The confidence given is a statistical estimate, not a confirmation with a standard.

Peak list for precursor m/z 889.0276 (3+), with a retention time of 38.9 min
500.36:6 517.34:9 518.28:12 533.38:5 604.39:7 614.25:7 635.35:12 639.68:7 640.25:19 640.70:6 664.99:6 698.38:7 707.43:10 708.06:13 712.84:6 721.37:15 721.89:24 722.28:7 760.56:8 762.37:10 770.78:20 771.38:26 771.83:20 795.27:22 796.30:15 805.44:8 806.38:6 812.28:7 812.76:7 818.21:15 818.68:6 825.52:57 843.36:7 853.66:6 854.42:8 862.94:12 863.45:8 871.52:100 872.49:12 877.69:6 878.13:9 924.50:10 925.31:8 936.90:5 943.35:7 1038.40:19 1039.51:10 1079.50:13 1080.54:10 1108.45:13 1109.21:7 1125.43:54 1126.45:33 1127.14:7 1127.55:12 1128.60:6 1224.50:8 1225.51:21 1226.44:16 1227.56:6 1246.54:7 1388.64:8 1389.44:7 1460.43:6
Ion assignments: 635.35 y5; 795.27 y6; 1038.40 y8; 1125.43 y9; 1224.50 y10; 843.36 b7; 1079.50 b9; 604.39 b10 2+; 640.25 b11 2+; 770.78 b13 2+; 871.52 b15 2+; 1108.45 y9-NH3; 805.44 b14-H2O 2+; 924.50 y7 or b8-H2O; 1039.51 y8 isotope; 1080.54 b9 isotope; 1126.45 y9 isotope
Putative peptide: VDTTC[Carbamidomethyl]EHVHQAYVSNEC[Carbamidomethyl]C[Carbamidomethyl]NADR
How sure: very high, 99%
Mods: carbamidomethylation on C5, carbamidomethylation on C17 and carbamidomethylation on C18
Calculated mass: 2664.0751 Da
Precursor error: -5.3 ppm
Backbone bonds with an ion: 10 of 21
Source protein: Formamidase (AB1Y20_003562, A0AB34J484)
Location: 38-59
Peptide ends: one end was not made by the enzyme
Order taken from the database: V1-H7, V8-H9, C18-R22

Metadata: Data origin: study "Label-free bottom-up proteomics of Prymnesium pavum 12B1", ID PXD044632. Derived from Prymnesium parvum. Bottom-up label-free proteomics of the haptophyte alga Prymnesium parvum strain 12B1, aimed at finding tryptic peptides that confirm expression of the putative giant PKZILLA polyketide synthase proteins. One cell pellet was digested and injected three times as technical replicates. Sample conditions: strain: 12B1; material: lyophilized cell pellet; extract: tryptic peptides (urea/SDS lysate). The enzyme used for digestion was trypsin. The peptide ions were fragmented by CID; the mass spectrometer was Orbitrap Fusion. Expect fragment mass errors of up to 0.5 m/z.